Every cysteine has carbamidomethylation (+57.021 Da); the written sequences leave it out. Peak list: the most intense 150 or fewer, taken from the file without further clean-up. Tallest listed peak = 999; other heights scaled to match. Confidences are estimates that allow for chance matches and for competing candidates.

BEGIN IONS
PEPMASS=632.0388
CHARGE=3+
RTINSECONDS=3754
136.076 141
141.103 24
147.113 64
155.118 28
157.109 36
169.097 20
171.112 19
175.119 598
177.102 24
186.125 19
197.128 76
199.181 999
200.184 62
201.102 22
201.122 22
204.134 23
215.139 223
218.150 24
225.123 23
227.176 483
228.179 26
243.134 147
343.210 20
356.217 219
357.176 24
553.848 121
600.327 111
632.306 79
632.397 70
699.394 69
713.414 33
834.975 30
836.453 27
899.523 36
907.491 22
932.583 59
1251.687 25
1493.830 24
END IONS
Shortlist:
- LIEIGFDPALGARPLRR | good, 90%
Modifications: none
Elemental formula: C86H144N26O22
Share of listed intensity explained: 74%
Cleavages seen: 5 of 16
Observed mass: 1893.095 Da
Assignments:
175.119,y1
553.848,y10++
713.414,y13++
227.176,b2
356.217,b3
157.109,y1-H2O
199.181,a2
141.103,internal PA-CO
169.097,internal PA
171.112,internal IG
215.139,internal IE-CO
225.123,internal IE-H2O
243.134,internal IE
200.184,a2 iso1
228.179,b2 iso1

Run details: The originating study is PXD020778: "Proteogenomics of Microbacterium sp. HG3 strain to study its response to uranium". Sample: Microbacterium sp. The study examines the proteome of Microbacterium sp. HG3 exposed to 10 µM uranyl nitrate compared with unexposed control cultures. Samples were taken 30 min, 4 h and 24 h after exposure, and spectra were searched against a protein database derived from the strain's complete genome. Sample details: strain: HG3. Enzyme: trypsin. Spectrometer: Q Exactive HF.